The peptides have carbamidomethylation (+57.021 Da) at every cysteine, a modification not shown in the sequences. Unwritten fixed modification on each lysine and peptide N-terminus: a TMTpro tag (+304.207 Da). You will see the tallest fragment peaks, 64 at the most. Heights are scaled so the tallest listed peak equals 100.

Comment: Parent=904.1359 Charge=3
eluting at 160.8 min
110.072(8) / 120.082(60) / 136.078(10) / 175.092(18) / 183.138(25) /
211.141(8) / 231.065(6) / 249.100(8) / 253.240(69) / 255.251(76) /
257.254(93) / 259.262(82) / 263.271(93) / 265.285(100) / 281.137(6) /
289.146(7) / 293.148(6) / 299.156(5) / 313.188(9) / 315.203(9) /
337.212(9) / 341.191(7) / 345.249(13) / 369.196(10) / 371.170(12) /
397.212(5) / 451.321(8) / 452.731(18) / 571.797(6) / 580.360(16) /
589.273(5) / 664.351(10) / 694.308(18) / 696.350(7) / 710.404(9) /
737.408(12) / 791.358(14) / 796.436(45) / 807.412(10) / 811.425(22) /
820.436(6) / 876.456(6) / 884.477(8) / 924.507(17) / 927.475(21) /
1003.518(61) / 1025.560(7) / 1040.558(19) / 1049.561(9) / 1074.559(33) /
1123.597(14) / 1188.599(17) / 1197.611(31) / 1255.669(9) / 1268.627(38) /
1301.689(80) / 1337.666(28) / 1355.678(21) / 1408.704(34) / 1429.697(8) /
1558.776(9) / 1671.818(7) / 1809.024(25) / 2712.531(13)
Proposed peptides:
* ANSSFLTDGASAMLIMSEEK [very high, 99%]
Modified residues: only the fixed ones; Elemental formula: C104[13C]14H194N24[15N]4O39S2; Precursor error: +0.3 ppm; Matched intensity: 26%; Termini: one end was not made by the enzyme; Stretches of unproven order: A1-S4, D8-G9, A12-L14, S17-E18
Fragment matches: imm F at 120.082; y1 at 451.321; y2 at 580.360; b4 at 664.351; y4 at 796.436; b5 at 811.425; b6 at 924.507; y5 at 927.475; b7 at 1025.560; y6 at 1040.558; b9 at 1197.611; b10 at 1268.627; b11-H2O at 1337.666; b11 at 1355.678; b12-H2O at 1408.704

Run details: Origin (species): Cricetulus griseus. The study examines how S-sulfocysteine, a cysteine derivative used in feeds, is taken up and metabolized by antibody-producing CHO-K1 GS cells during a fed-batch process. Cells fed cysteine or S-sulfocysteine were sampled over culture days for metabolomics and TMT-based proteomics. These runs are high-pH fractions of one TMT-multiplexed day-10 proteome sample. Experimental condition: run type: fraction series; strain: CHO-K1 GS; material: cells; extract: tryptic peptides, high pH reversed-phase fraction; fraction: fraction 3. Enzymatic digestion was performed using trypsin. Measurements were performed with timsTOF Pro as the instrument.